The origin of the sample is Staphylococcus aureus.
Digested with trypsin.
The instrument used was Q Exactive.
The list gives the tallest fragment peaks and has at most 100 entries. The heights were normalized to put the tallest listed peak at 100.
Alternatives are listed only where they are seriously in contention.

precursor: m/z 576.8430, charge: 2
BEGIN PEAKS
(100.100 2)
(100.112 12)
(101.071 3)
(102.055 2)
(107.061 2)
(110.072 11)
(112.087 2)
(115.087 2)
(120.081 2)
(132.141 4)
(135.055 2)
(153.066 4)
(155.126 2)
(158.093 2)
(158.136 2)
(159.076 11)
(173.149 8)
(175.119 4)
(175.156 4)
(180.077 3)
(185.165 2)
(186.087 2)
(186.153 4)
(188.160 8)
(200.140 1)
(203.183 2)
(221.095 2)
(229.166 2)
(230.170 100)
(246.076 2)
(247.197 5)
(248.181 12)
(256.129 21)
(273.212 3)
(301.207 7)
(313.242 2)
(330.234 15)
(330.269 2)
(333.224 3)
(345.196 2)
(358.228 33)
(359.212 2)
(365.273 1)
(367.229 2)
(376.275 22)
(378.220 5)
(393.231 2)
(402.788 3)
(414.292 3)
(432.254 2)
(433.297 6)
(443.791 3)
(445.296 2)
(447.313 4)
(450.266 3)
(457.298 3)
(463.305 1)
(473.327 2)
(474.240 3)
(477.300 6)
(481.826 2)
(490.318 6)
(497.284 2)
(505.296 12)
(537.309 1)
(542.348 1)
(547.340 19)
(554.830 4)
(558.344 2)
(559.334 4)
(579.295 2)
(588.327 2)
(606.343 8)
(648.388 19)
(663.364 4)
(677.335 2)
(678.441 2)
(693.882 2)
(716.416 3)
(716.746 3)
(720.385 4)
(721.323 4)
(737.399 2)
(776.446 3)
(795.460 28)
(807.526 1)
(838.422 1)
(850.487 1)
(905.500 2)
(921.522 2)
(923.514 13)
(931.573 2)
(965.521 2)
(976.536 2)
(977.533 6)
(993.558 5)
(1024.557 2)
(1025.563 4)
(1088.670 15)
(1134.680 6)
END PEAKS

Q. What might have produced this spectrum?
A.
* [+229.1629]-QFTGGGK[+229.1629] (0.99)

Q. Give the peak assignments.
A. 376.275 is y1 | 433.297 is y2 | 490.318 is y3 | 547.340 is y4 | 648.388 is y5 | 795.460 is y6 | 358.228 is b1 | 505.296 is b2 | 606.343 is b3 | 663.364 is b4 | 720.385 is b5 | 330.234 is a1 | 477.300 is a2 | 101.071 is immonium Q | 120.081 is immonium F | 230.170 is tag ion